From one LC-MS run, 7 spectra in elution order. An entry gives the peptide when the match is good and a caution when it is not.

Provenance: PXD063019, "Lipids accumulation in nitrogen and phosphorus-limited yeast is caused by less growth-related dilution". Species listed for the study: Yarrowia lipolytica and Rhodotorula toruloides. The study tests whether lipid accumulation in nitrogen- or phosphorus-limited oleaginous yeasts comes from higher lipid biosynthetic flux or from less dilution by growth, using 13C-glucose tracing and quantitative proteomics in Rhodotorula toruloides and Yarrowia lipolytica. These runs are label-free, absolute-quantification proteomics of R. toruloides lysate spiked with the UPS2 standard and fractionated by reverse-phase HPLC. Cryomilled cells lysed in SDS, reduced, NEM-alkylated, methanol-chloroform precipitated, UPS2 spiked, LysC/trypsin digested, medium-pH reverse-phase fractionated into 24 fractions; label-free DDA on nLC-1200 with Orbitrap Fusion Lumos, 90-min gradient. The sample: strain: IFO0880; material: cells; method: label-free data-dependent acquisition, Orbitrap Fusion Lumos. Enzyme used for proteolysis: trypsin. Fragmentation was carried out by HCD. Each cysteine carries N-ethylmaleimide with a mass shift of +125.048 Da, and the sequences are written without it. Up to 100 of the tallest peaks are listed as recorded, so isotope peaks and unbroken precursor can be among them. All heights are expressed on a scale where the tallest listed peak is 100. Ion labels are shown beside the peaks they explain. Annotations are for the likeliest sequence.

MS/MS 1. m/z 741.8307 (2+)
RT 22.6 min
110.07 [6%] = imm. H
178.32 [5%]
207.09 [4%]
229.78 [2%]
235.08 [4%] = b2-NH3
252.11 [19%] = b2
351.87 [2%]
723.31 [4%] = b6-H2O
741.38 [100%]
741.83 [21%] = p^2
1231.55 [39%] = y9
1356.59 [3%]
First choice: HNPYQTCPQNR - 60%; alternatively anything else - 40%

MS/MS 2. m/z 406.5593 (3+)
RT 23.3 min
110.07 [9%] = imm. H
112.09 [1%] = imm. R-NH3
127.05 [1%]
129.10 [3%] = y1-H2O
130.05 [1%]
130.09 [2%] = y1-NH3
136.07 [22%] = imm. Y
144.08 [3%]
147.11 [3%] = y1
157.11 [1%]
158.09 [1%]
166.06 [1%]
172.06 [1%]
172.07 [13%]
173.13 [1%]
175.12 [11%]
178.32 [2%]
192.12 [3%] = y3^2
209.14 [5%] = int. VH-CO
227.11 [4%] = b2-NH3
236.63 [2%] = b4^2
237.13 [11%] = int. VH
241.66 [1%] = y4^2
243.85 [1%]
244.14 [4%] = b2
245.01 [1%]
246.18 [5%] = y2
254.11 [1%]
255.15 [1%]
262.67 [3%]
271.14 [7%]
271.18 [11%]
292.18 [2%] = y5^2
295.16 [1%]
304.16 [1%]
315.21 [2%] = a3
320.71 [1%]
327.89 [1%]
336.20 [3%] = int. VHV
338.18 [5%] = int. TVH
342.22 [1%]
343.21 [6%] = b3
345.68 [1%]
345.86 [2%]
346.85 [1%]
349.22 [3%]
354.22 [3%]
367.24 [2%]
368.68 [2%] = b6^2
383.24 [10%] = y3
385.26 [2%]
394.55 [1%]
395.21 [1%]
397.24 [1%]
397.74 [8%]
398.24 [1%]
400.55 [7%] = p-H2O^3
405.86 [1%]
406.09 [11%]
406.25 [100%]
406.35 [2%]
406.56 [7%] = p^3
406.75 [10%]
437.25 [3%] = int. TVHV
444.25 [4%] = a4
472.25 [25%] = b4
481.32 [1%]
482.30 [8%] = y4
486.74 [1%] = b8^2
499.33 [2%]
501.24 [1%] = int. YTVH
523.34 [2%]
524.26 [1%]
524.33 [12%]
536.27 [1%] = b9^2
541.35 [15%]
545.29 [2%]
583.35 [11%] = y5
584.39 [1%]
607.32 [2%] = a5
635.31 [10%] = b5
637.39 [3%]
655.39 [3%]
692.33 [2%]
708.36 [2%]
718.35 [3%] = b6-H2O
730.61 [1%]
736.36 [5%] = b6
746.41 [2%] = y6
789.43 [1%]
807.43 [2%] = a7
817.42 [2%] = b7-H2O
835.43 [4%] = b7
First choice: SRVEYTVHVK - 99%

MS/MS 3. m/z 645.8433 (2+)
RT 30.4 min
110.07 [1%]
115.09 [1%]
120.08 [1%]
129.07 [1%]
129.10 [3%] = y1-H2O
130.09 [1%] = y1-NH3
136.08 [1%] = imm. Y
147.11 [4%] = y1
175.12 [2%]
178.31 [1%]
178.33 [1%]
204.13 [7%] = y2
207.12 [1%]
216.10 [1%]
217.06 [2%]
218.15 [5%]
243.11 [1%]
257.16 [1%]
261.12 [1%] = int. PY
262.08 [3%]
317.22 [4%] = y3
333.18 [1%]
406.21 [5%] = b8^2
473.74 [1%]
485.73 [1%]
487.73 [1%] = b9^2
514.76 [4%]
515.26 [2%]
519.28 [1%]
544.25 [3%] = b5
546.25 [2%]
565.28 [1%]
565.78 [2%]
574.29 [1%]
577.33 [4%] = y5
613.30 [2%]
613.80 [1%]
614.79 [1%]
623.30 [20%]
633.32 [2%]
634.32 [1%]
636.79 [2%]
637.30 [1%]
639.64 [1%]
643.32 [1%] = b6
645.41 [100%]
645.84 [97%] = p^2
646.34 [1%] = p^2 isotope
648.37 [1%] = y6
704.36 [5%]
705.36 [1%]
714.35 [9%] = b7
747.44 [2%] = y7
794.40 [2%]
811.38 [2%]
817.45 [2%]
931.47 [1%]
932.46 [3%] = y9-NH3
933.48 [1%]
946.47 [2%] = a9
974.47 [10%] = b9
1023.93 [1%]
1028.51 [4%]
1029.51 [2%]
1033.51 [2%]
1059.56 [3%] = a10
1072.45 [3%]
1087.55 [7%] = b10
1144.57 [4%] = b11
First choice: ARNSDVAPYIGK - 99%

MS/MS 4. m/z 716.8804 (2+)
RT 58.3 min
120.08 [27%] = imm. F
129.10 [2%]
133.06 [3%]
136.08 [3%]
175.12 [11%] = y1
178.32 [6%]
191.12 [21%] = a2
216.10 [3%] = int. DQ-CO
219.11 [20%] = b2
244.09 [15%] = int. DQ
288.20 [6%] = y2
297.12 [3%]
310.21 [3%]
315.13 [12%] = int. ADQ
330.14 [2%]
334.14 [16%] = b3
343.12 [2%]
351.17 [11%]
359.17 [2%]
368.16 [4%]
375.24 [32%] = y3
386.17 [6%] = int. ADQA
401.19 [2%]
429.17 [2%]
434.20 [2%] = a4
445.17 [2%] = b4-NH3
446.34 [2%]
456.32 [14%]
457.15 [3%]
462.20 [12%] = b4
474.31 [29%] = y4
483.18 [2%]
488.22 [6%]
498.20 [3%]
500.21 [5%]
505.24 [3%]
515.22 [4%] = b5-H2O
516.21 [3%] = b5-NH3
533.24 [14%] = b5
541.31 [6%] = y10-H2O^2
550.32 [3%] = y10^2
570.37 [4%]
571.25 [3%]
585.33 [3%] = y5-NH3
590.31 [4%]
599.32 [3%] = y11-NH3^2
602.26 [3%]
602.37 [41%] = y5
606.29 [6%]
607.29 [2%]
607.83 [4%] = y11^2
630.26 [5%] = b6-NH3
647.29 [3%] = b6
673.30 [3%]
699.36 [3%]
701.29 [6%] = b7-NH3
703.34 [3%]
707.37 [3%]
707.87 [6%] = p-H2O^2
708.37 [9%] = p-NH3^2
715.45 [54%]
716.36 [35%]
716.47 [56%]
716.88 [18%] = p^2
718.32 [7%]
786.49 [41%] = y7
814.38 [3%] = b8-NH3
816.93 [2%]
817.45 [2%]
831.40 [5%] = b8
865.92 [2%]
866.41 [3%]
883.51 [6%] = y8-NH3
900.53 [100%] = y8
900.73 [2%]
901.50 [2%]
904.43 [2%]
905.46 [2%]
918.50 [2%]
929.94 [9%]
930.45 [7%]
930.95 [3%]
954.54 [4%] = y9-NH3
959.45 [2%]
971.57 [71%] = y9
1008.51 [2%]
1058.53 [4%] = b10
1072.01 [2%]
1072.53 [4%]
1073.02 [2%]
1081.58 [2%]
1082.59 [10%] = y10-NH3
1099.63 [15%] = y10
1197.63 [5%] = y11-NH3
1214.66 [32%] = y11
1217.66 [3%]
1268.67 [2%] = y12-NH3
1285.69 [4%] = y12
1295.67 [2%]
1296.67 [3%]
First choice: FADQANALQVSLR - 99%

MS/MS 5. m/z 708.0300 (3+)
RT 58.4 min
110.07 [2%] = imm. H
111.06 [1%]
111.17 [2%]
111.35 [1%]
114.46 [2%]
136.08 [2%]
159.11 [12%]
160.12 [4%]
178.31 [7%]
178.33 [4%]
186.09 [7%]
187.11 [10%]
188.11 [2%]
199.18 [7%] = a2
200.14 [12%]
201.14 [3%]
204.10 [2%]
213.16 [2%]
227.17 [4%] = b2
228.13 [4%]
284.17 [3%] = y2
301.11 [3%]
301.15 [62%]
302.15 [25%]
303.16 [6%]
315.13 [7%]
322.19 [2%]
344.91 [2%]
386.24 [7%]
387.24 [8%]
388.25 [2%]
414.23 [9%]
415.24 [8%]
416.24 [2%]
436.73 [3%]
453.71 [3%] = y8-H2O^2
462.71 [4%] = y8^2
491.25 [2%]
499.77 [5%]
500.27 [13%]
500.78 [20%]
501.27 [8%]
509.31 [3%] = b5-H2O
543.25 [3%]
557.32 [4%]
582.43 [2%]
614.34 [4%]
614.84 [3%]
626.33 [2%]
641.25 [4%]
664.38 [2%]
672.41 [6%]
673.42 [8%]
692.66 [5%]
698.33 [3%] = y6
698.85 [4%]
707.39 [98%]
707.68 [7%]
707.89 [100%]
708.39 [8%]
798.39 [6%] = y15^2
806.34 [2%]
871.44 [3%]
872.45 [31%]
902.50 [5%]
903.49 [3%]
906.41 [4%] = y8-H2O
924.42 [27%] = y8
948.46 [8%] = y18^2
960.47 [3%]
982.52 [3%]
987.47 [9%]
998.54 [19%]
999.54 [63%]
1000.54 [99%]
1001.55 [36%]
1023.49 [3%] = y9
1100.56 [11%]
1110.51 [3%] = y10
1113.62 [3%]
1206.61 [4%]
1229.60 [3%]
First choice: LINSVIETAASVPEGQNDHK - 90%

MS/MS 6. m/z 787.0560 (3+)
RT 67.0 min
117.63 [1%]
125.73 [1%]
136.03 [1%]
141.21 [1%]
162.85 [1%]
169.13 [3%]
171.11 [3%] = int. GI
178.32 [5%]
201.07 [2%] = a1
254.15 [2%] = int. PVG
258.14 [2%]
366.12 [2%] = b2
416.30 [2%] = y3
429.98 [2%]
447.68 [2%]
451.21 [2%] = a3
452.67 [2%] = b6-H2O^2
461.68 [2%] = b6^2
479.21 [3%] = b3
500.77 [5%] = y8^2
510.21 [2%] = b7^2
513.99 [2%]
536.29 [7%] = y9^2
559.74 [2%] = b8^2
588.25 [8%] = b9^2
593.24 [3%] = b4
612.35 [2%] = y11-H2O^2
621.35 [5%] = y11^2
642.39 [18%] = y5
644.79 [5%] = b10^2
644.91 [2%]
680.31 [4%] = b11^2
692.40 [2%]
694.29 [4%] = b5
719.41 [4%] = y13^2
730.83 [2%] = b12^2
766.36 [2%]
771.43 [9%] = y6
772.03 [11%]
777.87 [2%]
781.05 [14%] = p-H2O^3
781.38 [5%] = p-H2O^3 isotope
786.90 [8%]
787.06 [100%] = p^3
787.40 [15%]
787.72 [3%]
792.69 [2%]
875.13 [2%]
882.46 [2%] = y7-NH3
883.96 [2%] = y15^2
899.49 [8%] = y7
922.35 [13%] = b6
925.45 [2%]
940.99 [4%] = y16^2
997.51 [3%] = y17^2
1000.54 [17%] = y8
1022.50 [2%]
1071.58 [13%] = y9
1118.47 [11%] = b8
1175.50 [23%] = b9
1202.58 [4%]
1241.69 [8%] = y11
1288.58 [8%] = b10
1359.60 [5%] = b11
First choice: CHLNTCPVGIATQEPELRK - 99%

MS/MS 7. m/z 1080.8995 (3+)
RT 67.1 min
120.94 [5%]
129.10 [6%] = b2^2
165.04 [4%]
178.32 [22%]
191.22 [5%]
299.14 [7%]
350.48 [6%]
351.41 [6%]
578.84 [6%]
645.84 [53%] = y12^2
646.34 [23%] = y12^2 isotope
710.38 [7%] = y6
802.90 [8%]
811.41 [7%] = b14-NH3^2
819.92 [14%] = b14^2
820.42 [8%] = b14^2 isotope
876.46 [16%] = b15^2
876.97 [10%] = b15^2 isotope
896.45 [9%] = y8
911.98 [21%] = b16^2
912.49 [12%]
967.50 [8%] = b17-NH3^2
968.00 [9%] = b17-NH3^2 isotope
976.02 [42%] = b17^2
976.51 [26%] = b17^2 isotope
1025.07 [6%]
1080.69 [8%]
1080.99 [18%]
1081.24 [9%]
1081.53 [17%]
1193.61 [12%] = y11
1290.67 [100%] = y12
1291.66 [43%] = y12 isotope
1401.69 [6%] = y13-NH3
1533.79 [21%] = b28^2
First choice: KKPQTEQLDLSNQQLAQPPSLADYSALTR - 90%